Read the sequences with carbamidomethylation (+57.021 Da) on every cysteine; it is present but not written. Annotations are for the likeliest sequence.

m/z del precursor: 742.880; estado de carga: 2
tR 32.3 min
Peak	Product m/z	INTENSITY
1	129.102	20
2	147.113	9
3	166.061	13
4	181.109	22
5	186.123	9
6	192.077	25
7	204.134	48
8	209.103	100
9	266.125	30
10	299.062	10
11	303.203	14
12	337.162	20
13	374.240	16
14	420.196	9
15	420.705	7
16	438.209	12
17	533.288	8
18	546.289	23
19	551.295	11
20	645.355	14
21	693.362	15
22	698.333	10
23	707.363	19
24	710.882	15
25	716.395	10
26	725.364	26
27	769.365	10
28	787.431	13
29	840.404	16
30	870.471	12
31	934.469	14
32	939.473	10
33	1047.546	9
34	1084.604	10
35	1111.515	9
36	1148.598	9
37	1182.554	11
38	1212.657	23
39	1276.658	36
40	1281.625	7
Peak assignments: y1 +K = 147.113; y2 +G = 204.134; y3 +V = 303.203; y4 +A = 374.240; y6 +GD = 546.289; y7 +V = 645.355; y8 +A = 716.395; y9 +A = 787.431; y10 +M[+15.9949] = 934.469; y11 +I = 1047.546; y12 +T = 1148.598; y14 +GA = 1276.658; y15 2+ +H = 707.363; b2 +AH = 209.103; b3 +G = 266.125; b4 +A = 337.162; b5 +T = 438.209; b6 +I = 551.295; b7 +M[+15.9949] = 698.333; b8 +A = 769.365; b9 +A = 840.404; b9 2+ = 420.705; b10 +V = 939.473; b12 +GD = 1111.515; b13 +A = 1182.554; b14 +V = 1281.625; y1-H2O = 129.102; y2-H2O = 186.123; y10-CH4SO = 870.471; y12-CH4SO = 1084.604; y14-CH4SO = 1212.657; b5-H2O = 420.196; b6-H2O = 533.288; a2 = 181.109; precursor-CH4SO 2+ = 710.882
Matches: {"AHGATIM[+15.9949]AAVGDAVGK": "very high, 99%"}
Modifications: oxidation on M7
Elemental formula: C62H105N19O21S
Calculated mass: 1483.7453 Da
Bonds covered: 14 of 15
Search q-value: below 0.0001
Taxon: Dicentrarchus labrax
Observed mass: 1483.745 Da
Residues the ladder does not order: G11-D12

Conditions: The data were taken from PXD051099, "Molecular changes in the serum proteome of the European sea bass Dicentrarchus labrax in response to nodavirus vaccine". organism=Dicentrarchus labrax. Recorded for this sample: material: blood serum. Cleavage enzyme: trypsin. Acquisition was done on Orbitrap Exploris 480.